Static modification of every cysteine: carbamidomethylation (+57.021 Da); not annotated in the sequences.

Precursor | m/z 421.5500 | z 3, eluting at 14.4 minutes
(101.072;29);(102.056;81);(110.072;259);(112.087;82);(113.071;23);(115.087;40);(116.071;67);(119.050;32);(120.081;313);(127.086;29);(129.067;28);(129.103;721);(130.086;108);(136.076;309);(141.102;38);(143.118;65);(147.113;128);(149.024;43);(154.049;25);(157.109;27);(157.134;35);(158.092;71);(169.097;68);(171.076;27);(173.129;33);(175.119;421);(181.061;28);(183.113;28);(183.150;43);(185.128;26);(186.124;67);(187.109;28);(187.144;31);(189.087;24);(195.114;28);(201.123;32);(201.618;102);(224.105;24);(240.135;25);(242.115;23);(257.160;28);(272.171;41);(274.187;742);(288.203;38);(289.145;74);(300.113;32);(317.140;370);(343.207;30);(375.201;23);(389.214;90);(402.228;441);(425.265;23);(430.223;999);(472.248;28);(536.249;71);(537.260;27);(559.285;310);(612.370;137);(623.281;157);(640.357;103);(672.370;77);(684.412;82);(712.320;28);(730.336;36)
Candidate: RCLPLSM(ox)DVR
Reliability: near certain, 99%
Elemental formula: C51H91N17O16S2
Precursor mass error: +0.8 ppm
Matched intensity: 56%
Bonds covered: 7 of 9
Organism: Homo sapiens
Precursor neutral mass: 1261.628 Da
Residues the ladder does not order: R1-C2, P4-L5
Fragment ions: 430.223 (b(3)), 274.187 (y(2)), 402.228 (a(3)), 175.119 (y(1)), 317.140 (b(2)), 559.285 (y(5)-CH4SO), 623.281 (y(5)), 640.357 (b(5)), 389.214 (y(3)), 112.087 (imm R-NH3), 672.370 (y(6)-CH4SO), 289.145 (a(2)), 536.249 (y(4)), 158.092 (y(1)-NH3), 173.129 (internal LS-CO), 300.113 (b(2)-NH3), 201.123 (internal LS), 257.160 (y(2)-NH3), 472.248 (y(4)-CH4SO), 183.113 (internal LS-H2O), 195.114 (y(3)(2+)), 157.109 (y(1)-H2O)

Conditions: organism=Homo sapiens. The sample: strain: primary human umbilical vein endothelial cells (HUVEC); material: cells; extract: nuclear protein fraction; treatment: untreated control; method: Q Exactive, data-dependent label-free. The protein sample was treated with trypsin for digestion. The fragmentation method was HCD.